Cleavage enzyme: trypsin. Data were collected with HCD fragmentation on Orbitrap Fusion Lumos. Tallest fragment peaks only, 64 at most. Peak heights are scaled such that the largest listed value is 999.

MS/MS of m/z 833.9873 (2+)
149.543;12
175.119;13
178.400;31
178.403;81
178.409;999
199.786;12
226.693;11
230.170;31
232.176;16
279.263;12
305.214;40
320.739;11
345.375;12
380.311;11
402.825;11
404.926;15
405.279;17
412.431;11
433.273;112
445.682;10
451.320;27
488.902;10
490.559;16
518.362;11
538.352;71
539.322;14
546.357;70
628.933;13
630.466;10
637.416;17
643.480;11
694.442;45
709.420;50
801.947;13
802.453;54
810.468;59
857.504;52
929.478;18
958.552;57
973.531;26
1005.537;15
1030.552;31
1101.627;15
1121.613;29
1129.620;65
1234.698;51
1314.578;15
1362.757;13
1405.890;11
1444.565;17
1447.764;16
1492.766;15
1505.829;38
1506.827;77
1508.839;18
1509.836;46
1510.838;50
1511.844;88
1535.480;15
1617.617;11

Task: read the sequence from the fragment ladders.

The 2+ precursor at m/z 833.9873 corresponds to a neutral mass of 1665.960 Da.

For the y series, read from the C-terminus and start from water plus a proton (19.018):
y1 451.320: +432.302 = K(+304.21)
y2 538.352: +87.032 = S
y3 637.416: +99.064 = V
y4 694.442: +57.026 = G
y5 857.504: +163.062 = Y
y6 958.552: +101.048 = T
y7 1121.613: +163.061 = Y
y8 1234.698: +113.085 = L/I
Between the last y ion and the whole peptide (MH+): 432.27 = Q with the terminal +304.21

Start at 1.007 (a proton) and follow the b series from the N-terminus:
b1 433.273: +432.266 = Q with the terminal +304.21
b2 546.357: +113.084 = L/I
b3 709.420: +163.063 = Y
b4 810.468: +101.048 = T
b5 973.531: +163.063 = Y
b6 1030.552: +57.021 = G
b7 1129.620: +99.068 = V
MH+ less water exceeds the last b ion by 519.34, corresponding to a gap, perhaps K(+304.21) + S

The peptide assignment is (+304.21)-QLYTYGVSK(+304.21), for which the calculated mass is 1665.959 Da. The mass differences alone cannot distinguish L from I.

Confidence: confident, 99%
Fragment annotation: 451.32 y1; 538.35 y2; 637.42 y3; 694.44 y4; 857.50 y5; 958.55 y6; 1121.61 y7; 1234.70 y8; 433.27 b1; 546.36 b2; 709.42 b3; 810.47 b4; 973.53 b5; 1030.55 b6; 1129.62 b7; 405.28 a1; 518.36 a2; 1101.63 a7; 305.21 cleaved tag